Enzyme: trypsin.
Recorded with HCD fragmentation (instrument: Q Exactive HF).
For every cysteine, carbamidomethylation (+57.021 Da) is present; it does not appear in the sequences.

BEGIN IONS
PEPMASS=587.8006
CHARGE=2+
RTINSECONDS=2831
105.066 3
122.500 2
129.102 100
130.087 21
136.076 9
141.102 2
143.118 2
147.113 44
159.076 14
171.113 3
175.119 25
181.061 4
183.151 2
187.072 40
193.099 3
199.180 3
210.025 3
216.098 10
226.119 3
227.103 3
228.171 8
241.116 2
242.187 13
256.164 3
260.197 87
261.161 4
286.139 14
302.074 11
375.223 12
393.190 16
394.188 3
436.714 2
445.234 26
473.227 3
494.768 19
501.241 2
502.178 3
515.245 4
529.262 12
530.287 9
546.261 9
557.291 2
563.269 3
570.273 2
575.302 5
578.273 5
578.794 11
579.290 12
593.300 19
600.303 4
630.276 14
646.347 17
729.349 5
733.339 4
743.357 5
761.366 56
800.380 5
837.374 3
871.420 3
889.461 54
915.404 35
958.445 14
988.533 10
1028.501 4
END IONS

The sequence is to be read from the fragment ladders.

Precursor record: m/z 587.8006 | charge 2+ | neutral mass 1173.587 Da.

From the C-terminus, the y series, with water plus one proton (19.018) as its origin:
y1 147.113: +128.095 = K
y2 260.197: +113.084 = L/I
y3 375.223: +115.026 = D
y5 575.302: +200.079 = a gap (could be A + E, in either order)
y6 646.347: +71.045 = A
y7 761.366: +115.019 = D
y8 889.461: +128.095 = K
y9 988.533: +99.072 = V
Spacing between the final y ion and MH+: 186.06 = a gap (could be W, or A + D, or E + G, in either order)

b ladder from the N-terminus, baseline proton = 1.007:
b? 187.072: +186.065 = a gap (could be W, or A + D, or E + G, in either order)
b? 286.139: +99.067 = V
b? 529.262: +243.123 = a gap (could be D + K, or R + S, in either order)
b? 600.303: +71.041 = A
b? 800.380: +200.077 = a gap (could be A + E, in either order)
b? 915.404: +115.024 = D
MH+ less water exceeds the last b ion by 241.18, corresponding to a gap (could be K + L/I, in either order)

Combined: [gap 186.065]VKDA[gap 200.077]DLK. These steps give only the mass of each gap. Leu and Ile weigh the same, so both are written L.

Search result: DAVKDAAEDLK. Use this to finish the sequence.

186.065 = DA (calculated 186.064)
200.077 = AE (calculated 200.080)
Its calculated mass is 1173.588 Da, and the precursor gives 1173.587.

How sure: 99%
Assignments: y1 = 147.113 | y2 = 260.197 | y3 = 375.223 | y5 = 575.302 | y6 = 646.347 | y7 = 761.366 | y8 = 889.461 | y8^2 = 445.234 | y9 = 988.533 | y9^2 = 494.768 | y10^2 = 530.287 | b2 = 187.072 | b3 = 286.139 | b5 = 529.262 | b6 = 600.303 | b8 = 800.380 | b9 = 915.404 | y1-H2O = 129.102 | y1-NH3 = 130.087 | y2-H2O = 242.187 | y5-H2O = 557.291 | y7-H2O = 743.357 | a2 = 159.076 | prec-H2O^2 = 578.794 | prec-NH3^2 = 579.290 | int AV-CO = 143.118 | int AV = 171.113 | int VK = 228.171